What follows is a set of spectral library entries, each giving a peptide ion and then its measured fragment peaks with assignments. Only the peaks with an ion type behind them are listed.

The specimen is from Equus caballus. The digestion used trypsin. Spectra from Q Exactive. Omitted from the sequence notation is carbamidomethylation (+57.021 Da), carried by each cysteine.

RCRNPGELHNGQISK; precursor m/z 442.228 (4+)
{101.072, 0.14} = Q immonium,{102.055, 0.05} = E immonium,{110.072, 1.00} = H immonium
{129.103, 0.42} = y1-18,{130.087, 0.21} = y1-17,{147.113, 0.30} = y1
{234.145, 0.14} = y2,{294.146, 0.09} = b4(2+),{347.231, 0.03} = y3
{371.181, 0.06} = b6(2+),{374.187, 0.06} = b9(3+),{412.200, 0.03} = b10(3+)
{431.207, 0.16} = b11(3+),{435.704, 0.45} = b7(2+),{473.895, 0.05} = b12(3+)
{492.247, 0.18} = b8(2+),{532.309, 0.06} = y5,{560.776, 0.12} = b9(2+)
{646.307, 0.06} = b11(2+),{646.807, 0.07} = b11(2+) iso1
Est. probability: 99%